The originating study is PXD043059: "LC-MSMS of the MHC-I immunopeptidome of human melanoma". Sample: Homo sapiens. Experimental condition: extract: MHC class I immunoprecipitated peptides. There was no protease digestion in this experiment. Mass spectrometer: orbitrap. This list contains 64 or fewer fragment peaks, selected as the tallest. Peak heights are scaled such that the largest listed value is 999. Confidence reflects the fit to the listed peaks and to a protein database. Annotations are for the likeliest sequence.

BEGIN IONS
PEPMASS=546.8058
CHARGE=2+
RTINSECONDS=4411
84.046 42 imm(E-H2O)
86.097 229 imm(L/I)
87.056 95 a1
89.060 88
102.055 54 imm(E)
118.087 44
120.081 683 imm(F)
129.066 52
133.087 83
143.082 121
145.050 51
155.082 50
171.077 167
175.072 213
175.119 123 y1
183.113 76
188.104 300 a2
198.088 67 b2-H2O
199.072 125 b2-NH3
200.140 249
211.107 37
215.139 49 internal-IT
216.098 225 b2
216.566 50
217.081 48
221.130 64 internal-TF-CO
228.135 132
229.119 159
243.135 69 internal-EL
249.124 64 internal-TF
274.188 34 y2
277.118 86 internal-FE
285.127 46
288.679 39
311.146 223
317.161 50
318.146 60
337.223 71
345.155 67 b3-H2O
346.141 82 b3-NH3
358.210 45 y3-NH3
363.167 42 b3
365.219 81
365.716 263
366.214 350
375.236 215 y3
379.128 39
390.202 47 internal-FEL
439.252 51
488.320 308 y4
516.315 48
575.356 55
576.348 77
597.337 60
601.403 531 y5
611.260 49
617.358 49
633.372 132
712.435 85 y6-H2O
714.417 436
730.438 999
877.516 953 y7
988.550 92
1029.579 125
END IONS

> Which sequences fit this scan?
NTFELITVR (0.99)

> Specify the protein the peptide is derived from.
Anillin (ANLN, Q9NQW6), residues 1054 to 1062.

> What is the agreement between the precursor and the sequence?
Using the theoretical m/z of 546.8060, one obtains an error of -0.4 ppm.

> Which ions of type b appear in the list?
b2 and b3.

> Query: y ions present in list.
y1, y2, y3, y4, y5 and y7.